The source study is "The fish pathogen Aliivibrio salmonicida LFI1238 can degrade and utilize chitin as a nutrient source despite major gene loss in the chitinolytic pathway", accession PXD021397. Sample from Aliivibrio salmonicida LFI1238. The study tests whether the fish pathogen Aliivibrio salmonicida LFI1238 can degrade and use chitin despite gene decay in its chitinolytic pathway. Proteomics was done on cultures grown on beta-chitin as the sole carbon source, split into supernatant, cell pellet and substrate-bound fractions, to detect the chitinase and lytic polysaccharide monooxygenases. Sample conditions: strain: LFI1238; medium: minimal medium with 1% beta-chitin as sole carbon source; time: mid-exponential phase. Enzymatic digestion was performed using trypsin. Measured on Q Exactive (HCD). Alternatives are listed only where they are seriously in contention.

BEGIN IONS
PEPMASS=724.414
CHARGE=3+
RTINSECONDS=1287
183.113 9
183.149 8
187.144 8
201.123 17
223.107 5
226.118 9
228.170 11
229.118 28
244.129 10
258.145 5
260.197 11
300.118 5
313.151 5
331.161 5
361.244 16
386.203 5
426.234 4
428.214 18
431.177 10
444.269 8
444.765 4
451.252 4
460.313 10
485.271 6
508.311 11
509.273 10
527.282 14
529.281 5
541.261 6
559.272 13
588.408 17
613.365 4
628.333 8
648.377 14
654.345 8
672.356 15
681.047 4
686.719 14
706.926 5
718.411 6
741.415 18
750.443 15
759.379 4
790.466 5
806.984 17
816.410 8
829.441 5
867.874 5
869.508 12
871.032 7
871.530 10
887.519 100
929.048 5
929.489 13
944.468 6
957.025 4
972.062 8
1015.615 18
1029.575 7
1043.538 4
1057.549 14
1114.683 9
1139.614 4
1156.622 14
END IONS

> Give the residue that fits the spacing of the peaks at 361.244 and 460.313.
Here the gap is 99.069, a match for valine (V) with its residue mass of 99.068.

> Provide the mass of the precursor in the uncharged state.
Take the m/z, subtract 1.00728, multiply what remains by 3, and you get 2170.220 Da.

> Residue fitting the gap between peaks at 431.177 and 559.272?
Peak-to-peak difference 128.095; matches lysine (K), residue mass 128.095.

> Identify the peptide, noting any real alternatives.
IDSDKLSGLQVKPSDKVTIK
How sure: 0.99

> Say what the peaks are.
* 201.123 = a2
* 228.170 = int. VK
* 229.118 = b2
* 244.129 = int. DK
* 258.145 = int. LSG
* 260.197 = y2
* 300.118 = int. PSD
* 313.151 = int. SDK-H2O
* 331.161 = int. SDK
* 361.244 = y3
* 386.203 = int. SGLQ
* 428.214 = int. KPSD
* 431.177 = b4
* 460.313 = y4
* 508.311 = y9++
* 527.282 = int. PSDKV
* 529.281 = b10++
* 541.261 = b5-H2O
* 559.272 = b5
* 588.408 = y5
* 613.365 = y11-NH3++
* 628.333 = int. PSDKVT
* 648.377 = y18+++
* 654.345 = b6-H2O
* 672.356 = b6
* 686.719 = y19+++
* 706.926 = y13++
* 718.411 = precursor-H2O+++
* 750.443 = y14++
* 790.466 = y7
* 806.984 = y15++
* 816.410 = b8
* 869.508 = y8-H2O
* 871.032 = y16++
* 871.530 = y16++ 13C
* 887.519 = y8
* 929.489 = b9
* 972.062 = y18++
* 1015.615 = y9
* 1029.575 = y19++
* 1057.549 = b10
* 1114.683 = y10
* 1156.622 = b11